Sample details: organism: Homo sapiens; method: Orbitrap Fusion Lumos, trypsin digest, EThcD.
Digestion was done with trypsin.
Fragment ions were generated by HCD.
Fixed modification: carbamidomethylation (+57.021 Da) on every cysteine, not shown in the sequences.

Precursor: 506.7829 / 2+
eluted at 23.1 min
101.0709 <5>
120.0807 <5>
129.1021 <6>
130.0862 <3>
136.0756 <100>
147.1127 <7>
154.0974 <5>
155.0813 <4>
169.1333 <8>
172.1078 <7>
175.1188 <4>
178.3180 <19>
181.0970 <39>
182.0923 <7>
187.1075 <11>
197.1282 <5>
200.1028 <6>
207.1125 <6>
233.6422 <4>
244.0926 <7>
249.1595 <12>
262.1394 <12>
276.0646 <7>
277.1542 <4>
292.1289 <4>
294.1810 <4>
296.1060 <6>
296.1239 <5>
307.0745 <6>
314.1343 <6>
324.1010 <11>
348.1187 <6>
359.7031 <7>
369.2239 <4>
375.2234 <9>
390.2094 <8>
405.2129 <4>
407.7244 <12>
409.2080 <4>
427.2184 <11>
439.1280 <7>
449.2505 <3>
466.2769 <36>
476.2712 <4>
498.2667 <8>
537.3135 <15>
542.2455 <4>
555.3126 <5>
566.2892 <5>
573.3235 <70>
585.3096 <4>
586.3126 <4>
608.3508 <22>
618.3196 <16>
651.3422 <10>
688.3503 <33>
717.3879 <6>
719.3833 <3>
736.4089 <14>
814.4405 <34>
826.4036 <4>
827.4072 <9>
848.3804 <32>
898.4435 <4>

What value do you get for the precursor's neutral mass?
Multiplying (m/z − 1.00728) by 2 gives a neutral mass of 1011.551 Da.

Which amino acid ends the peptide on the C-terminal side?
R, arginine.

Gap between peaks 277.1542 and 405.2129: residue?
The residue mass of glutamine (Q) is 128.0586, which matches the gap of 128.0587.

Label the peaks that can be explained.
175.1188 is y1, 369.2239 is y3, 466.2769 is y4, 233.6422 is y4^2, 537.3135 is y5, 608.3508 is y6, 736.4089 is y7, 277.1542 is b2, 405.2129 is b3, 449.2505 is y4-17, 719.3833 is y7-17, 249.1595 is a2, 498.2667 is precursor-17^2, 101.0709 is imm Q, 136.0756 is imm Y

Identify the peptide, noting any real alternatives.
LYQAAPPPR - 0.99
Probable second peptide in the scan: YCDPTLDK/2 at m/z 506.23, with 147.1127 is y1, 262.1394 is y2, 324.1010 is b2, 375.2234 is y3, 439.1280 is b3, 476.2712 is y4, 573.3235 is y5, 688.3503 is y6, 848.3804 is y7